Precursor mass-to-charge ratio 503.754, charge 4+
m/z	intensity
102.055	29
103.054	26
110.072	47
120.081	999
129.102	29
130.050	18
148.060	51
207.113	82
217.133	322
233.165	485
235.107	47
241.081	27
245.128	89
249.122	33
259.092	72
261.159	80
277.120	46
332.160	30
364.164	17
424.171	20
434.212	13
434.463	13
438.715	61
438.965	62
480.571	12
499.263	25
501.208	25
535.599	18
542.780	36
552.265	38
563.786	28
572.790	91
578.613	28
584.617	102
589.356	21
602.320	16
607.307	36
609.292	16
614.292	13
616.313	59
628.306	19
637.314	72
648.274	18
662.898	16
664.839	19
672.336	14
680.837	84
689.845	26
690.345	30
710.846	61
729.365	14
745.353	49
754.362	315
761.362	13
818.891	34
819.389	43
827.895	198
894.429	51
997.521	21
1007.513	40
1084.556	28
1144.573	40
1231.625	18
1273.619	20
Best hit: FLPFSFEHIREGKFEE
Probability: 99%
Calculated mass: 2010.9840 Da | Explained intensity: 83% | Protein: V-type proton ATPase 116 kDa subunit a 1 (ATP6V0A1, Q93050) | Location: 822-837 | Neutral mass: 2010.987 Da | Order not shown by the fragments: F1-L2, R10-E11, F14-E15
Peaks accounted for: [(120.08, "immonium F"), (233.17, "a2"), (217.13, "internal PF-28"), (754.36, "y12(2+)"), (827.90, "y13(2+)"), (584.62, "y14(3+)"), (572.79, "y9(2+)"), (245.13, "internal PF"), (207.11, "internal FS-28"), (261.16, "b2"), (637.31, "y10(2+)"), (259.09, "y2-18"), (438.72, "y7-18(2+)"), (710.85, "y11(2+)"), (894.43, "y7"), (148.06, "y1"), (745.35, "y12-18(2+)"), (110.07, "immonium H"), (235.11, "internal FS"), (277.12, "internal FE"), (819.39, "y13-17(2+)"), (1144.57, "y9"), (1007.51, "y8"), (552.27, "y4"), (818.89, "y13-18(2+)"), (249.12, "internal FE-28"), (332.16, "internal PFS"), (102.06, "immonium E"), (563.79, "y9-18(2+)"), (501.21, "internal SFEH"), (424.17, "y3"), (1273.62, "y10"), (628.31, "y10-18(2+)"), (130.05, "y1-18"), (609.29, "y5")]

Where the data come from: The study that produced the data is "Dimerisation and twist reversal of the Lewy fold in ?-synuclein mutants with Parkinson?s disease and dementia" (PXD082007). Derived from Homo sapiens. The sample: material: brain; extract: sarkosyl-insoluble fraction; clinical group: Parkinson's disease; method: label-free LC-MS/MS, Q Exactive Plus. Cleavage enzyme: trypsin. The fragments were produced by HCD.